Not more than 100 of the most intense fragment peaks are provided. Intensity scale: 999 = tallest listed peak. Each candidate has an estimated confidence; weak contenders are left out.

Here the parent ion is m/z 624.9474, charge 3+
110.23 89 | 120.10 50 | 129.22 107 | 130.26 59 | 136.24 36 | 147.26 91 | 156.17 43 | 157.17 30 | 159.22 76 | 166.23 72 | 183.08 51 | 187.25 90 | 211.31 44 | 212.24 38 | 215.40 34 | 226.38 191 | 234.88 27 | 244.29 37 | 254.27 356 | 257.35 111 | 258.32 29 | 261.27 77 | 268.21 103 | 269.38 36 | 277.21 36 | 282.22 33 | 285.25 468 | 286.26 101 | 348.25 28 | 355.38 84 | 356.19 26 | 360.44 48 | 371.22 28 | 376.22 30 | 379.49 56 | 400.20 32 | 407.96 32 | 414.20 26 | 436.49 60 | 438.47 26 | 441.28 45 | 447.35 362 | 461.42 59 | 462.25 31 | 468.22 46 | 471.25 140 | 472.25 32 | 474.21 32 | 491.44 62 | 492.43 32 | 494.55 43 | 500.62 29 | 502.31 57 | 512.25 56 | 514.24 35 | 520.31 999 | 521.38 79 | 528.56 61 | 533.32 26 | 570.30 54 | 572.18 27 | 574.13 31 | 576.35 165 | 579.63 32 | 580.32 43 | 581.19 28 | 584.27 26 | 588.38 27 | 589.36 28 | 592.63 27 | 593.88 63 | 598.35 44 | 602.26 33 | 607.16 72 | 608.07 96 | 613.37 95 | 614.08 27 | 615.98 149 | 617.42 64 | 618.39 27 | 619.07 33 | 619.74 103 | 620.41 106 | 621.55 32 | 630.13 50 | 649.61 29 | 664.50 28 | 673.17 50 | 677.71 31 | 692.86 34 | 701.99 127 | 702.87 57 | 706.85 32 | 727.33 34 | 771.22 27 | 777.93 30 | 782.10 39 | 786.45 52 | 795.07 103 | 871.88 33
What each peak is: y1 at 147.26, y2 at 261.27, y4 at 461.42, y14^2 at 701.99, y15^2 at 795.07, b2 at 285.25, b3 at 471.25, y1-H2O at 129.22, b2-NH3 at 268.21, y16^3 or b16^3 at 576.35, H immonium at 110.23, W immonium at 159.22, b3+i at 472.25
Call: FHWGSSDGQGSEHTVNK (confident, 99%)
Molecular formula: C80H113N25O28
Monoisotopic mass: 1871.8187 Da
Bonds covered: 5 of 16
Precursor neutral mass: 1871.820 Da
Cleavage: one end was not made by the enzyme
Residues the ladder does not order: F1-H2, G4-H13, T14-V15

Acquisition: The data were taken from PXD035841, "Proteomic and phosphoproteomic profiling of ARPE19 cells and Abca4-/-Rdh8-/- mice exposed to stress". The study's record names Homo sapiens and Mus musculus. Sample details: genotype: Abca4-/-Rdh8-/- double knockout; material: retina. Proteolysis: trypsin. Fragmentation was carried out by HCD, with Orbitrap Fusion Lumos as the instrument. Fragments were measured at unit resolution, so match them within 0.5 m/z.